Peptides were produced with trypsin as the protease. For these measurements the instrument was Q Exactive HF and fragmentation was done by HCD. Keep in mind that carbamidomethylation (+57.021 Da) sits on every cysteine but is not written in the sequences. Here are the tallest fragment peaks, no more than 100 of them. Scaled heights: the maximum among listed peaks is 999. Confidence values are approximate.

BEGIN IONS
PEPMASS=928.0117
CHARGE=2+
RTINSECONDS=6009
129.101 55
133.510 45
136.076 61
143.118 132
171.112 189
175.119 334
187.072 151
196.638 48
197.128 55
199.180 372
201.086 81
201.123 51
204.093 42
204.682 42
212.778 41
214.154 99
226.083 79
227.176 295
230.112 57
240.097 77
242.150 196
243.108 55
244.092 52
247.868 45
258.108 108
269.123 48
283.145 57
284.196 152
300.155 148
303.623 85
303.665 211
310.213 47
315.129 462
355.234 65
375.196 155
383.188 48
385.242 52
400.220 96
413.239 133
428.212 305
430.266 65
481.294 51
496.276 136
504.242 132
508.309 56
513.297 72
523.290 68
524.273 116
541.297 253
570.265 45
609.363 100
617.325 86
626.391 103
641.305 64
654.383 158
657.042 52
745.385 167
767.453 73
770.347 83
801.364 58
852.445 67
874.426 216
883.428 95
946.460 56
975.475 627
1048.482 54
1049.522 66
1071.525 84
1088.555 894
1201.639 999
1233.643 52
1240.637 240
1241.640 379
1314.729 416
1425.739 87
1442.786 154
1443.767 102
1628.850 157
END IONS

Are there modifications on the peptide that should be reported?
None to report.

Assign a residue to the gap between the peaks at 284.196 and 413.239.
Here the gap is 129.043, a match for glutamate (E) with its residue mass of 129.043.

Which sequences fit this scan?
LLGEQIILTEQLEAER, confident, 99%

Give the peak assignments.
LG-CO internal (143.118); LG internal (171.112); y1 (175.119); GE internal (187.072); a2 (199.180); EA internal (201.086); QI-CO internal (214.154); b2 (227.176); EQ-CO internal (230.112); EQ-H2O internal (240.097); QI internal (242.150); EQ internal (258.108); b3 (284.196); LGE internal (300.155); GEQ internal (315.129); QII internal (355.234); y3 (375.196); a4 (385.242); b4 (413.239); LGEQ internal (428.212); y4 (504.242); b5-H2O (523.290); b5-NH3 (524.273); b5 (541.297); y5 (617.325); a6 (626.391); b6 (654.383); y6 (745.385); y7 (874.426); y8 (975.475); y9-NH3 (1071.525); y9 (1088.555); y10 (1201.639); y11 (1314.729); y12 (1442.786); y14 (1628.850)